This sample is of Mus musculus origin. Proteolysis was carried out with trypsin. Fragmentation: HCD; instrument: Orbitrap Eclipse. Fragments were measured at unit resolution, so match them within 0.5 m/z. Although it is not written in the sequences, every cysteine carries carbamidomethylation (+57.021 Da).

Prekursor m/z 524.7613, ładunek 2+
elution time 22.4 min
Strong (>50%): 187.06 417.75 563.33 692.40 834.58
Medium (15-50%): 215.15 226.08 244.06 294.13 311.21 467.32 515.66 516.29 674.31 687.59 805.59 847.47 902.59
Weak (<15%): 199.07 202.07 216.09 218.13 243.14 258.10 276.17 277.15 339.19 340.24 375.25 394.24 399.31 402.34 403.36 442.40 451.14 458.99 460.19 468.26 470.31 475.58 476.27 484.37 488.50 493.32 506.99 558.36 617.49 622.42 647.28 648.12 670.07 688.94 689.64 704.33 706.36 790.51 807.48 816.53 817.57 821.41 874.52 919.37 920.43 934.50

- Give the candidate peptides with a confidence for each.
    ENIESTVEK (almost certain, 99%)

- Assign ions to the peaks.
  b2-H2O 226.08; b2 244.06; y2-H2O 258.10; y2 276.17; b3-H2O 339.19; y3 375.25; y4 476.27; p-H2O++ 515.66; y5 563.33; b6 674.31; y6 692.40; y7 805.59

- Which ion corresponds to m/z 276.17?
  Assignment for m/z 276.17: y2, i.e. the last 2 residues (EK), charge 1+.

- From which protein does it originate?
  Cytoskeleton-associated protein 2 (Ckap2, Q3V1H1), residues 92 to 100.

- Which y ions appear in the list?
  y2, y3, y4, y5, y6 and y7.

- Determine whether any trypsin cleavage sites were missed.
  The peptide contains none.